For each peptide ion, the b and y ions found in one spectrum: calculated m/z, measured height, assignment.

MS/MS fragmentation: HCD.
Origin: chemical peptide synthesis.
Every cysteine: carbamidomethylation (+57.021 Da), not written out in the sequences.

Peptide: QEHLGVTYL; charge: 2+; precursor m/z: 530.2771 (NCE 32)
132.102	100	y1
258.108	2	b2
283.140	3	b5 2+
295.165	99	y2
332.674	3	b6 2+
383.198	5	b7 2+
395.167	49	b3
396.213	3	y3
508.251	31	b4
565.273	38	b5
664.341	74	b6
765.389	74	b7
928.452	18	b8

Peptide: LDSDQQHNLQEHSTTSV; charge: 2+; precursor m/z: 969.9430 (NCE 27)
205.118	2	y2
229.118	10	b2
306.166	9	y3
407.214	4	y4
431.177	8	b4
494.246	12	y5
559.236	14	b5
631.305	42	y6
687.294	18	b6
723.324	62	b12 2+
754.858	21	y13 2+
760.347	27	y7
766.840	81	b13 2+
812.372	4	y14 2+
817.364	49	b14 2+
824.353	35	b7
855.888	100	y15 2+
867.888	60	b15 2+
888.406	21	y8
911.404	41	b16 2+
913.401	20	y16 2+
938.396	28	b8
1001.490	21	y9
1051.480	34	b9
1115.533	37	y10
1179.539	44	b10
1252.592	42	y11
1308.582	59	b11
1380.650	7	y12
1445.640	28	b12
1532.672	8	b13

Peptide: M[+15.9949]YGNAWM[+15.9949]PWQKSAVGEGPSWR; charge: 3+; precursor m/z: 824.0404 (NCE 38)
175.119	52	y1
311.106	27	b2
361.198	13	y2
368.127	13	b3
545.283	13	y4
553.208	11	b5
602.305	74	y5
788.369	66	y7
792.900	11	y14 2+
887.437	46	y8
958.474	42	y9
1045.506	100	y10
1173.601	42	y11
1301.660	29	y12
1487.739	16	y13
1584.792	34	y14

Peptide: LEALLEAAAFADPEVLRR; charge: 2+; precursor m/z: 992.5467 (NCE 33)
175.119	13	y1
243.134	7	b2
314.171	15	b3
427.255	10	b4
540.339	3	b5
543.373	4	y4
658.359	5	y12 2+
669.382	5	b6
740.419	5	b7
769.468	100	y6
779.423	1	y14 2+
811.456	6	b8
835.965	1	y15 2+
871.483	9	y16 2+
882.493	8	b9
1029.562	4	b10
1100.599	1	b11
1215.626	6	b12
1244.675	2	y11
1315.712	1	y12

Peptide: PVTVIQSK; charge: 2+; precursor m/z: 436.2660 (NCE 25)
147.113	3	y1
197.128	41	b2
234.145	5	y2
298.176	8	b3
338.205	1	y6 2+
362.203	5	y3
387.740	1	y7 2+
397.245	3	b4
475.287	12	y4
510.329	2	b5
574.356	12	y5
638.387	1	b6
675.404	100	y6
774.472	20	y7

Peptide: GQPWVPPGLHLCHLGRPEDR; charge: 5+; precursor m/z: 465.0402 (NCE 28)
175.119	18	y1
186.087	18	b2
290.146	5	y2
365.186	2	y6 2+
418.212	2	y10 3+
421.728	2	y7 2+
463.898	10	y11 3+
490.257	2	y8 2+
501.593	4	y12 3+
516.241	1	y4
520.600	14	y13 3+
535.283	8	b10 2+
552.951	57	y14 3+
570.272	8	y9 2+
585.302	100	y15 3+
618.325	5	y16 3+
626.814	12	y10 2+
695.344	10	y11 2+
780.397	5	y13 2+
828.923	18	y14 2+
877.449	6	y15 2+

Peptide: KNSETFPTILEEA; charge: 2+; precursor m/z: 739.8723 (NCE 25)
219.098	31	y2
330.177	1	b3
348.140	25	y3
354.172	2	b6 2+
453.222	5	b8 2+
459.220	8	b4
461.224	32	y4
509.764	25	b9 2+
560.267	19	b5
566.306	45	b10 2+
574.308	8	y5
630.827	45	b11 2+
675.356	2	y6
695.348	22	b12 2+
707.336	98	b6
772.409	53	y7
804.389	3	b7
905.436	27	b8
919.477	9	y8
1018.520	100	b9
1020.525	1	y9
1131.604	59	b10
1260.647	38	b11

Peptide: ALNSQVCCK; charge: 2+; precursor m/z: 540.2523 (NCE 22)
147.113	7	y1
185.128	53	b2
299.171	21	b3
307.143	12	y2
347.654	1	y5 2+
386.203	8	b4
391.170	2	y6 2+
448.192	66	y7 2+
467.174	40	y3
504.734	16	y8 2+
514.262	13	b5
566.242	40	y4
613.330	13	b6
694.301	20	y5
773.361	3	b7
781.333	48	y6
895.376	100	y7
933.392	3	b8
1008.460	1	y8

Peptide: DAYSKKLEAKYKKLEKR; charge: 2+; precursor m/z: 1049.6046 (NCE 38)
175.119	83	y1
187.071	22	b2
303.214	100	y2
350.135	58	b3
432.257	20	y3
437.167	30	b4
545.341	27	y4
565.262	7	b5
673.436	33	y5
693.357	20	b6
703.430	9	y11 2+
767.477	22	y12 2+
801.531	41	y6
806.441	27	b7
831.525	20	y13 2+
875.041	17	y14 2+
935.483	14	b8
956.573	13	y15 2+
962.549	5	b16 2+
964.594	65	y7
992.091	12	y16 2+
1006.520	7	b9
1092.689	47	y8
1134.615	6	b10
1163.726	86	y9
1292.769	73	y10
1405.853	75	y11
1533.948	29	y12

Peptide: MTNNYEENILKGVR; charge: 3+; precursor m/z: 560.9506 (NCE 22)
175.119	2	y1
230.156	1	y4 2+
233.095	26	b2
286.698	1	y5 2+
331.209	5	y3
343.240	1	y6 2+
347.138	2	b3
400.261	3	y7 2+
459.304	3	y4
461.181	4	b4
464.782	6	y8 2+
529.304	26	y9 2+
572.388	4	y5
610.835	24	y10 2+
624.245	3	b5
667.857	27	y11 2+
685.472	1	y6
724.878	100	y12 2+
753.287	1	b6
775.402	64	y13 2+
799.515	1	y7
882.330	1	b7
928.557	1	y8
996.373	1	b8
1057.600	1	y9
1220.663	1	y10